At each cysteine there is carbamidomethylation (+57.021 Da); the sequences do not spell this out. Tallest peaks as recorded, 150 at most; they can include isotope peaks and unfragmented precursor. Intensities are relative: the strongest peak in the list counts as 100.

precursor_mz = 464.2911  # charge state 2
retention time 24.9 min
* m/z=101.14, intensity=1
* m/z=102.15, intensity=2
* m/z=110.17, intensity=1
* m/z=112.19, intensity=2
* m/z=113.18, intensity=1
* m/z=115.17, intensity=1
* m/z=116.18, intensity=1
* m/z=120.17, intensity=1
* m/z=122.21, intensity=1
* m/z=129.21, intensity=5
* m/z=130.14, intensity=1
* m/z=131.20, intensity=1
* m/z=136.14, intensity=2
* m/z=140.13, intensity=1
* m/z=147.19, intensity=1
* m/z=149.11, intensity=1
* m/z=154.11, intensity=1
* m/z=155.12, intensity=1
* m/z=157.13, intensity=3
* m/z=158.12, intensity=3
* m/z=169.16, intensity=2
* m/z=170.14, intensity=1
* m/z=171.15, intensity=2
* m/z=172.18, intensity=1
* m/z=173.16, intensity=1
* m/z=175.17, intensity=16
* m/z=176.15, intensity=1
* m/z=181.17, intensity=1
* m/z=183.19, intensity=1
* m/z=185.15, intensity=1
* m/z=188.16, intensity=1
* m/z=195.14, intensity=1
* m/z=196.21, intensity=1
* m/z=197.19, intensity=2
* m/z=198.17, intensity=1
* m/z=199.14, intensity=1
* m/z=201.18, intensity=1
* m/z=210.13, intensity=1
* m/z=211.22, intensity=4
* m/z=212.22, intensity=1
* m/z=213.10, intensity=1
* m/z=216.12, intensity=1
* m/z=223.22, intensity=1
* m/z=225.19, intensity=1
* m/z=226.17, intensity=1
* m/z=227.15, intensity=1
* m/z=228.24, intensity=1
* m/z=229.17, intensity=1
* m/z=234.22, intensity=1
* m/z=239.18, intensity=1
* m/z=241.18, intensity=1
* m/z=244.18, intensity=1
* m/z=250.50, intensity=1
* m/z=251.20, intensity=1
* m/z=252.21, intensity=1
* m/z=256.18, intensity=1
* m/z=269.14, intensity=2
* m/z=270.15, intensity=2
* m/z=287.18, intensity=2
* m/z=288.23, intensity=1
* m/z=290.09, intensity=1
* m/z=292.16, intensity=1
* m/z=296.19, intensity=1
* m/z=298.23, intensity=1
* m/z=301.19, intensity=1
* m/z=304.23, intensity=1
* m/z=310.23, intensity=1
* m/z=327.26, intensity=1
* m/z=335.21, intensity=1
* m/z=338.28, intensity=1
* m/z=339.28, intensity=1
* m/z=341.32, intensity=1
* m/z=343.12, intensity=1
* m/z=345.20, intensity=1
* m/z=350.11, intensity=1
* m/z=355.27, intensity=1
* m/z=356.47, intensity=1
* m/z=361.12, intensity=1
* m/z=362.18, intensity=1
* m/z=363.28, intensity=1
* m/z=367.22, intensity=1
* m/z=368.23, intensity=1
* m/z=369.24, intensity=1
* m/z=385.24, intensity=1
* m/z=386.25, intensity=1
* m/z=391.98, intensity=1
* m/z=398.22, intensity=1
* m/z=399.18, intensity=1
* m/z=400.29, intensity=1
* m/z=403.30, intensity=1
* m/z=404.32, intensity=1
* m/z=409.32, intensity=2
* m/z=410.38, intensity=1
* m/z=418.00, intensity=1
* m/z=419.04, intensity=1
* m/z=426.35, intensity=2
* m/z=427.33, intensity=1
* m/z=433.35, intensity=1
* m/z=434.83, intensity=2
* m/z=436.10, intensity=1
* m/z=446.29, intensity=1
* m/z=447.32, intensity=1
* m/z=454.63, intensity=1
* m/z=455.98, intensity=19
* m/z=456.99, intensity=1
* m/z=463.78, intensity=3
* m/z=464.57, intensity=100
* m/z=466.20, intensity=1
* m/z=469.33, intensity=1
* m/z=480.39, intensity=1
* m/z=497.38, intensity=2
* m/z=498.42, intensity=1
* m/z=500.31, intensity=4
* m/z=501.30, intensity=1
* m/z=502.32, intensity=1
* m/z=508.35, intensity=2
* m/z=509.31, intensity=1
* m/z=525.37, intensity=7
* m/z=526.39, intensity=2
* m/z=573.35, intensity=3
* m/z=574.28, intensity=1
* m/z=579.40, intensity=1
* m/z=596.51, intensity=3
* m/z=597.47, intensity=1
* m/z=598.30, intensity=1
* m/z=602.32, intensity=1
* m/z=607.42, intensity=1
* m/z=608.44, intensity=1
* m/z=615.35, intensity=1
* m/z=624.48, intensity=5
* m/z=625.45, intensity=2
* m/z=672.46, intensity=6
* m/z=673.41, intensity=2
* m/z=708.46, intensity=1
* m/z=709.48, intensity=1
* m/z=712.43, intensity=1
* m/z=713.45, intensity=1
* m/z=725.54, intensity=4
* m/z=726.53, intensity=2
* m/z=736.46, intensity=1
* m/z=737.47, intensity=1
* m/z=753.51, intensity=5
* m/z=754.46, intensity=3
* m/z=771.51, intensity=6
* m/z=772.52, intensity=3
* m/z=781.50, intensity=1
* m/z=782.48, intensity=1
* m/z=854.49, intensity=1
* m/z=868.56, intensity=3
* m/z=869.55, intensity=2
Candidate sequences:
* RVVAVVER	0.99
Modifications: none
Precursor error: +1.6 ppm
Intensity explained: 29%
Backbone bonds with an ion: 7 of 7
From protein: Uncharacterized protein (Tb07.27E10.630, Q57ZF7)
Protein's organism: Trypanosoma brucei
Measured neutral mass: 926.568 Da
Peak labels:
a1 129.21
y1-H2O 157.13
y1 175.17
a2 228.24
b2-NH3 239.18
b2 256.18
y2 304.23
a3 327.26
b3-NH3 338.28
b3 355.27
y3 403.30
b4-NH3 409.32
b4 426.35
b4 isotope 427.33
a5 497.38
y4 502.32
b5-NH3 508.35
b5-NH3 isotope 509.31
b5 525.37
b5 isotope 526.39
y5 573.35
y5 isotope 574.28
a6 596.51
b6-NH3 607.42
b6 624.48
b6 isotope 625.45
y6 672.46
y6 isotope 673.41
a7 725.54
b7-NH3 736.46
b7-NH3 isotope 737.47
b7 753.51
y7 771.51
y7 isotope 772.52

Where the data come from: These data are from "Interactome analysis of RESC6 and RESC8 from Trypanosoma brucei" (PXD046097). Sample: Trypanosoma brucei. Conditions of this sample: strain: procyclic form 29-13; material: mitochondrial extract; extract: streptavidin pulldown of biotinylated proteins; genotype: RESC6-TurboID, RESC14 RNAi. Peptides were generated by digestion with trypsin. Recorded with HCD fragmentation (instrument: Orbitrap Fusion Lumos). Low-resolution MS/MS; allow 0.5 m/z on fragment masses.